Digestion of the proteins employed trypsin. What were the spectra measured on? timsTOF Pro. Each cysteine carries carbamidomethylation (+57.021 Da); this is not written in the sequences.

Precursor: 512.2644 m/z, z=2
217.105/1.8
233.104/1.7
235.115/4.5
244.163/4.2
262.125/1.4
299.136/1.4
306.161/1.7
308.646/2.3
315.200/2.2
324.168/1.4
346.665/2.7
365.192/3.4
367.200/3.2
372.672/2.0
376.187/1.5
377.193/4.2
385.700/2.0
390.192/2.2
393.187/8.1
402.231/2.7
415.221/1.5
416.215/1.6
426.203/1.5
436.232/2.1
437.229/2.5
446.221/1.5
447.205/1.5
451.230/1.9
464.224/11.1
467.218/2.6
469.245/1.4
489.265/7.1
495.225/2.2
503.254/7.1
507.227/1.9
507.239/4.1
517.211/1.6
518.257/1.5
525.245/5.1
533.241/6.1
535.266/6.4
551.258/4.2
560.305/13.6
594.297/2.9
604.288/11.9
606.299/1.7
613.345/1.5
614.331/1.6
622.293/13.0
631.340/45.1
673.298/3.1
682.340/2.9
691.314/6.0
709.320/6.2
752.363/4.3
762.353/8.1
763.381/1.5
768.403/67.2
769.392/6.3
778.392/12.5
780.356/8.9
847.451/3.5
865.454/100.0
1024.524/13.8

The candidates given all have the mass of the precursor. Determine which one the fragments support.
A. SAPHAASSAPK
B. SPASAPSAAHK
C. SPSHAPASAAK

Option A.

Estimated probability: 99%
Assigned peaks:
244.163 y2+
315.200 y3+
365.192 a4+
376.187 y8-NH3++
377.193 int APHA
393.187 b4+
402.231 y4+
436.232 a5+
446.221 b5-H2O+
464.224 b5+
489.265 y5+
503.254 p-H2O++
535.266 b6+
551.258 int PHAASS
560.305 y6+
594.297 a7+
604.288 b7-H2O+
622.293 b7+
631.340 y7+
691.314 b8-H2O+
709.320 b8+
752.363 a9+
762.353 b9-H2O+
768.403 y8+
780.356 b9+
847.451 y9-H2O+
865.454 y9+